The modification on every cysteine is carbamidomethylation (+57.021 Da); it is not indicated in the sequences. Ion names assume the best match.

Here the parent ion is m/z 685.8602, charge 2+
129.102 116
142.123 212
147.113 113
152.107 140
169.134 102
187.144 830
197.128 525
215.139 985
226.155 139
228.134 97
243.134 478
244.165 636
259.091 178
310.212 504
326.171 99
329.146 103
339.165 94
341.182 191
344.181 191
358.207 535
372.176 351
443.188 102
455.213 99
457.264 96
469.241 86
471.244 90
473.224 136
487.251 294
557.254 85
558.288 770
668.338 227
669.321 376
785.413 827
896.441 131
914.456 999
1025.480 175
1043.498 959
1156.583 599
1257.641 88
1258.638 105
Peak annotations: 147.113 (y1+), 244.165 (y2+), 358.207 (y3+), 487.251 (y4+), 558.288 (y5+), 785.413 (y7+), 914.456 (y8+), 1043.498 (y9+), 1156.583 (y10+), 1257.641 (y11+), 215.139 (b2+), 457.264 (b4+), 129.102 (y1-H2O+), 226.155 (y2-H2O+), 341.182 (y3-NH3+), 469.241 (y4-H2O+), 668.338 (y6-H2O+), 669.321 (y6-NH3+), 896.441 (y8-H2O+), 1025.480 (y9-H2O+), 197.128 (b2-H2O+), 310.212 (b3-H2O+), 187.144 (a2+), 228.134 (internal VQ), 243.134 (internal LE), 259.091 (internal EE), 326.171 (internal TLE-H2O), 329.146 (internal QAE), 344.181 (internal TLE), 372.176 (internal LEE), 443.188 (internal QAEN), 471.244 (internal LEEV), 473.224 (internal TLEE), 1258.638 (y11+ isotope)
Likeliest peptide: LTLEEVQAENPK
How sure: 0.99
Modified residues: none; Error: -2.2 ppm; Share of listed intensity explained: 94%; Bond coverage: 10 of 11; Protein's organism: Homo sapiens

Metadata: Origin (species): Homo sapiens. Ion dissociation was performed by HCD.